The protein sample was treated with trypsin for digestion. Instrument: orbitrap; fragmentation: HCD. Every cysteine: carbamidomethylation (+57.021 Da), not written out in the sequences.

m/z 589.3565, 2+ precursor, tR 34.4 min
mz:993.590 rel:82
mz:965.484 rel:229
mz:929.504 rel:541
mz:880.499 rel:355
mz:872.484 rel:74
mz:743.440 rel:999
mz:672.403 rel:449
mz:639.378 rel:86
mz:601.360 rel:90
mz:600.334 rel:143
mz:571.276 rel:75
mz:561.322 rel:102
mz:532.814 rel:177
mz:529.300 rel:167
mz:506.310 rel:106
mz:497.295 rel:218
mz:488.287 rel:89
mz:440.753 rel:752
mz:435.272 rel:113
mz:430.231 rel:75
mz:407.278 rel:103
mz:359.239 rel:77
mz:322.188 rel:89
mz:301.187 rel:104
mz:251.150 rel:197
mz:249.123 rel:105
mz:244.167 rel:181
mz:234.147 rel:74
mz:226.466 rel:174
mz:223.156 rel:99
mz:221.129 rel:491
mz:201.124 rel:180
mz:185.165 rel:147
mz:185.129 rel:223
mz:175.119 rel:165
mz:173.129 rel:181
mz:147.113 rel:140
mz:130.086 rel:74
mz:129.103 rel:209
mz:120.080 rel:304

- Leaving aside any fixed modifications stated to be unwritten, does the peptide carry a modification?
  Negative.

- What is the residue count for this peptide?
  Residue count: 11.

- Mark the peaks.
  175.119 = y1 +R; 359.239 = y3 +LA; 488.287 = y4 +E; 601.360 = y5 +L; 301.187 = y5++; 672.403 = y6 +A; 743.440 = y7 +A; 880.499 = y8 +H; 440.753 = y8++; 993.590 = y9 +L; 497.295 = y9++; 532.814 = y10++ +A; 185.129 = b2 +IA; 435.272 = b4 +LH; 506.310 = b5 +A; 407.278 = a4; 223.156 = int LH-CO; 251.150 = int LH; 322.188 = int ALH

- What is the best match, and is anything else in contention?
  IALHAALELAR (prob. 99%)

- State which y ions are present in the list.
  y1, y3, y4, y5, y6, y7, y8, y9 and y10.

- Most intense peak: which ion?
  Assignment for m/z 743.440: y7, i.e. the last 7 residues (AALELAR), charge 1+.

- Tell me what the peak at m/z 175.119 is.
  The signal at m/z 175.119 is annotated y1: the last residue (R), charge 1+.

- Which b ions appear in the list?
  b2, b4 and b5.